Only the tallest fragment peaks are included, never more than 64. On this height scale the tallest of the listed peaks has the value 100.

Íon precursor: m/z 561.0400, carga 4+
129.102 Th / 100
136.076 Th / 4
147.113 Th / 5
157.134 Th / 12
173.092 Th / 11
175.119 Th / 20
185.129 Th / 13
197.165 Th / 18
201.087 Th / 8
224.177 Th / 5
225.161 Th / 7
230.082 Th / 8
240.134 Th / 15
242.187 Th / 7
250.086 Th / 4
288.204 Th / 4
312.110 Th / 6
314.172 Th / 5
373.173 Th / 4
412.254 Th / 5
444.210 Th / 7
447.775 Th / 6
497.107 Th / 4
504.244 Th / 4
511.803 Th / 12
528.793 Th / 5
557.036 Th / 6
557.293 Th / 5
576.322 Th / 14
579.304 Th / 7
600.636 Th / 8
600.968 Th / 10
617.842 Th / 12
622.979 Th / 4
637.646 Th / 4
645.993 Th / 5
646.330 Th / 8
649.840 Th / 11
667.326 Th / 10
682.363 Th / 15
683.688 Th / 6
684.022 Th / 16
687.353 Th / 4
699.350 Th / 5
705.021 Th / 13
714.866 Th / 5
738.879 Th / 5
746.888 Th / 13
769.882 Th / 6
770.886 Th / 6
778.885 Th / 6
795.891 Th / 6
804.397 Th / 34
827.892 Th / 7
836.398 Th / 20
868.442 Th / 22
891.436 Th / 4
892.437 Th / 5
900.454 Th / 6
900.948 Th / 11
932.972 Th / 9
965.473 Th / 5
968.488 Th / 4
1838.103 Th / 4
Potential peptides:
1. KLAEKDEEM[+15.9949]EQAKRNHLR (0.99)
Mods: oxidation on M9 | Elemental formula: C92H157N31O32S | Calculated monoisotopic mass: 2240.1332 Da | Precursor mass error: -1.0 ppm | Explained intensity: 45% | Bonds covered: 12 of 17 | Observed mass: 2240.131 Da | Residues the ladder does not order: A3-E4, K13-H16
Fragment matches: y1 (175.12) | y2 (288.20) | y6++ (412.25) | y7++ (447.78) | y8++ (511.80) | y9++ (576.32) | y10++ (649.84) | y12++ (778.89) | y13++ (836.40) | y14++ (900.45) | y14+++ (600.64) | y16+++ (667.33) | y17+++ (705.02) | b2 (242.19) | y10-CH4SO++ (617.84) | y12-CH4SO++ (746.89) | y12-H2O++ (769.88) | y13-CH4SO++ (804.40) | y13-NH3++ (827.89) | y14-CH4SO++ (868.44) | y14-H2O++ (891.44) | b2-H2O (224.18) | b2-NH3 (225.16) | int LAE (314.17) | int EKD (373.17) | int AEKD (444.21) | y14+++ M+1 (600.97) | y14++ M+1 (900.95)

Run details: The sample analysed here came from Homo sapiens. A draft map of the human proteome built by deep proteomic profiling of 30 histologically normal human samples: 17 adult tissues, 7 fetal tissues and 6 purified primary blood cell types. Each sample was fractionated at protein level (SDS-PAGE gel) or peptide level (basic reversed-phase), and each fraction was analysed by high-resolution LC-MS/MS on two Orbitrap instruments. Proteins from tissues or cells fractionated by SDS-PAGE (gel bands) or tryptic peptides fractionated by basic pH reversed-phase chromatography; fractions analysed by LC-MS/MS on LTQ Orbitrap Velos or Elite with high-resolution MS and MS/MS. Sample conditions: clinical group: histologically normal; time: fetal; material: heart; extract: basic reversed-phase peptide fractionation; method: basic reversed-phase fractionation, LTQ Orbitrap Elite; fraction: 04. The proteins had been digested by trypsin. Fragmentation by HCD.